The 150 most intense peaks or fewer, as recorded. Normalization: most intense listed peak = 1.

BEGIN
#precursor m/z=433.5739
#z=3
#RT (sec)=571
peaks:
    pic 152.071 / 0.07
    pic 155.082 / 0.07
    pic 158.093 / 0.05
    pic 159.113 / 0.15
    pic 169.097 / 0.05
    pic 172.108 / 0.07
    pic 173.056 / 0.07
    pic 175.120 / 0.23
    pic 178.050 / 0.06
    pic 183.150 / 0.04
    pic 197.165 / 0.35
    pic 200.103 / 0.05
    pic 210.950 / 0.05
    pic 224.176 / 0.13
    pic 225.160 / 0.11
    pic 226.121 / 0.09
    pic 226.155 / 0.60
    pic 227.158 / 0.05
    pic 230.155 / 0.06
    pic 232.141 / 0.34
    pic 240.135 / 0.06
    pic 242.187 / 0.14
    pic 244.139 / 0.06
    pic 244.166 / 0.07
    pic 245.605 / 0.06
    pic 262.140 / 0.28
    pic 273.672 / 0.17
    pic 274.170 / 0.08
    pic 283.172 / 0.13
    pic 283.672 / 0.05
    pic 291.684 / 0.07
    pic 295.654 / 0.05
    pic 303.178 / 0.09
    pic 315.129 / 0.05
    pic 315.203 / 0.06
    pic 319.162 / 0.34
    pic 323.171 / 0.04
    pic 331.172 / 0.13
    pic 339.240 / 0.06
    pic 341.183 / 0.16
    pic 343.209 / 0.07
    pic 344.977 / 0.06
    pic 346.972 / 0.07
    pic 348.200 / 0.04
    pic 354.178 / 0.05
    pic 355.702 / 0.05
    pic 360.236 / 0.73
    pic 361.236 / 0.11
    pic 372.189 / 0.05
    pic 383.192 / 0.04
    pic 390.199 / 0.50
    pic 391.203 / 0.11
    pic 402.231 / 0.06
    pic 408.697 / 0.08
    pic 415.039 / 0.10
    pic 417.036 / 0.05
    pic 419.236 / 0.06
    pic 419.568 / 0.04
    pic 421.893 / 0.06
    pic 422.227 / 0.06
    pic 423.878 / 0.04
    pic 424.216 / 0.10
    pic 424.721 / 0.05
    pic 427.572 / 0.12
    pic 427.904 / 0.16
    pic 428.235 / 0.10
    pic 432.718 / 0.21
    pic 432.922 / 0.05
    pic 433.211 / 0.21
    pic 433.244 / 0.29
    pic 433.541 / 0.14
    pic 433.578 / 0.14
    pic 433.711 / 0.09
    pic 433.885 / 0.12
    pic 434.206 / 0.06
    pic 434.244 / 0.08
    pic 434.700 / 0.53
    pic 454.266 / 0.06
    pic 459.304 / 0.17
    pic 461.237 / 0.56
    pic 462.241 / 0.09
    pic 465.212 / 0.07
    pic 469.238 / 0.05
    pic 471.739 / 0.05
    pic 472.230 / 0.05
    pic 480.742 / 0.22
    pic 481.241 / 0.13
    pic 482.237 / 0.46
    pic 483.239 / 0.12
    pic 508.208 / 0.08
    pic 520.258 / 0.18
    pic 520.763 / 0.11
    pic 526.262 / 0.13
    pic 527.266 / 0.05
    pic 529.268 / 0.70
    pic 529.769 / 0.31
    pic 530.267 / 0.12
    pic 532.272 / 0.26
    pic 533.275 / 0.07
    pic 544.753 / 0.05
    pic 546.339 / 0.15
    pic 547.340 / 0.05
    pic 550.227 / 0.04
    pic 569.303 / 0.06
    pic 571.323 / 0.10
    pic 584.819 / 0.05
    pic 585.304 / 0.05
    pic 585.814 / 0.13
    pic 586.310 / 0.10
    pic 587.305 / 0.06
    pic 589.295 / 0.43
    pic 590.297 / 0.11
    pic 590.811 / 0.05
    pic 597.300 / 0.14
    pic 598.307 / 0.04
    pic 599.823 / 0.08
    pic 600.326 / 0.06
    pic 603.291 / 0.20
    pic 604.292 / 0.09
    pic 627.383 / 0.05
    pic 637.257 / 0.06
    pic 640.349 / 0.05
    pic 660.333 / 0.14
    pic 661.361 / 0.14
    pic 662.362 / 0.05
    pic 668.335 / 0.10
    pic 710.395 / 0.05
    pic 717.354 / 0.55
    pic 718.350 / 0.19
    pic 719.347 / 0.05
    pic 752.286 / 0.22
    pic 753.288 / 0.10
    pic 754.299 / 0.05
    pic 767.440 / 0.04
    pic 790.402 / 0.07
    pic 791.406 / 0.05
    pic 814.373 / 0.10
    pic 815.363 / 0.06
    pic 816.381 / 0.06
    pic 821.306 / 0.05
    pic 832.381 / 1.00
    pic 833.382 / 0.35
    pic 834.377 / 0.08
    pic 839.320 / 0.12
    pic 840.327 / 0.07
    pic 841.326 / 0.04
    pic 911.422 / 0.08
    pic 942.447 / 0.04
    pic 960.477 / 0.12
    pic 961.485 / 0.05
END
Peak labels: -
Proposed sequence: none found
Precursor neutral mass: 1297.700 Da

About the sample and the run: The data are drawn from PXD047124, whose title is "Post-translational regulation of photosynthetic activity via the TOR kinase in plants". organism=Nicotiana benthamiana. Recorded for this sample: material: leaf; treatment: vehicle (DMSO). Proteolysis was carried out with trypsin. MS/MS on Q Exactive, fragmentation by HCD.